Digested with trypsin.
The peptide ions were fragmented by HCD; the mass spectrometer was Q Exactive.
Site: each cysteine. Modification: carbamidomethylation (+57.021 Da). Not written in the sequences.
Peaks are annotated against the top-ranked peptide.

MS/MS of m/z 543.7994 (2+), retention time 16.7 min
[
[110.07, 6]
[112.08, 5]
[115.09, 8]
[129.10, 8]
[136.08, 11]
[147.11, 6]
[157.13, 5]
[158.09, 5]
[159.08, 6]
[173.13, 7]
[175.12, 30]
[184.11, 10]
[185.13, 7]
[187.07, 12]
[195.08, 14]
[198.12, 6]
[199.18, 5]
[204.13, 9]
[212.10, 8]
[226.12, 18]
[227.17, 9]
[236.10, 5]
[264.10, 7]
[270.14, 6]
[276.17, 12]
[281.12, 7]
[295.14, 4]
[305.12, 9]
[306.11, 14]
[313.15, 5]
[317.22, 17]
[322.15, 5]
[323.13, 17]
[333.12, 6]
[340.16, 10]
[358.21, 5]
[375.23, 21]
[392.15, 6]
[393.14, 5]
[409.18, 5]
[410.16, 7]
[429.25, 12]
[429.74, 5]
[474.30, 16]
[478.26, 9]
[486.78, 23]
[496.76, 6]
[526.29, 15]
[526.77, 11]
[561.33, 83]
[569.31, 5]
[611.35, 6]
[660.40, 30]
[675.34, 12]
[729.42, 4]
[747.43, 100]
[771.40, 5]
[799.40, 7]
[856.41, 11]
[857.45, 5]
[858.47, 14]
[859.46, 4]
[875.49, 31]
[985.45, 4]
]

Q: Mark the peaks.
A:
| m/z | ion |
|---|---|
| 175.12 | y1 +R |
| 276.17 | y2 +T |
| 375.23 | y3 +V |
| 474.30 | y4 +V |
| 561.33 | y5 +S |
| 660.40 | y6 +V |
| 747.43 | y7 +S |
| 875.49 | y8 +Q |
| 486.78 | y9²⁺ +P |
| 212.10 | b2 +NP |
| 340.16 | b3 +Q |
| 158.09 | y1-NH3 |
| 358.21 | y3-NH3 |
| 729.42 | y7-H2O |
| 858.47 | y8-NH3 |
| 429.25 | y8-H2O²⁺ |
| 478.26 | y9-NH3²⁺ |
| 195.08 | b2-NH3 |
| 322.15 | b3-H2O |
| 323.13 | b3-NH3 |
| 409.18 | b4-H2O |
| 410.16 | b4-NH3 |
| 184.11 | a2 |
| 198.12 | int(PQ-CO) |
| 226.12 | int(PQ) |
| 295.14 | int(PQS-H2O) |
| 313.15 | int(PQS) |

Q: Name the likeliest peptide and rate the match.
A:
#1 NPQSVSVVTR [99%]

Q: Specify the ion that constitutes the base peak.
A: m/z 747.43: y7, the last 7 residues (SVSVVTR), charge 1+.

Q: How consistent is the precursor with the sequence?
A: A theoretical m/z of 543.7987 puts the error at +1.2 ppm.